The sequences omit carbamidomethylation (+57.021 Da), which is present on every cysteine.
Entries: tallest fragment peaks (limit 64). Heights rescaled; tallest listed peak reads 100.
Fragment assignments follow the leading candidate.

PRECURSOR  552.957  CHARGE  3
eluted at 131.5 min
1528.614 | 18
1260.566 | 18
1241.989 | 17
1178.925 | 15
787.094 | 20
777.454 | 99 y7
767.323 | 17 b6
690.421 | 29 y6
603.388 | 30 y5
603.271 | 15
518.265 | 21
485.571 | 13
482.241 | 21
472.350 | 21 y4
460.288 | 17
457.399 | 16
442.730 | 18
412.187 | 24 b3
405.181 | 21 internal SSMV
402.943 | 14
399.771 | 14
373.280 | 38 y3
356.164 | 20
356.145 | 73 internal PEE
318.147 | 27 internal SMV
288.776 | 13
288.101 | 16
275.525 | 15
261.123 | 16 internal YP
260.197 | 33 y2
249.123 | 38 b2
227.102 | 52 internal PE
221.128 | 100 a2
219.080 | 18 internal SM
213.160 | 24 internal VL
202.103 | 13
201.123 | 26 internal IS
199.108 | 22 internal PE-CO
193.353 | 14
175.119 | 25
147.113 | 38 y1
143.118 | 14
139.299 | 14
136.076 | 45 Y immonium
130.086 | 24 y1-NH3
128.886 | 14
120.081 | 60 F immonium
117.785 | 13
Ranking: {"TFYPEEISSMVLLK": "toss-up", "TFYPEEISSMVLIK": "toss-up"}
Leucine and isoleucine cannot be told apart here.
Precursor neutral mass: 1655.849 Da

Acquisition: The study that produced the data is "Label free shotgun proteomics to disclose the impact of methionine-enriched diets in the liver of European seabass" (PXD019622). The sample material stems from Dicentrarchus labrax. Recorded for this sample: material: liver; time: 85 days of feeding. The peptides come from proteins digested with trypsin. MS instrument: Q Exactive.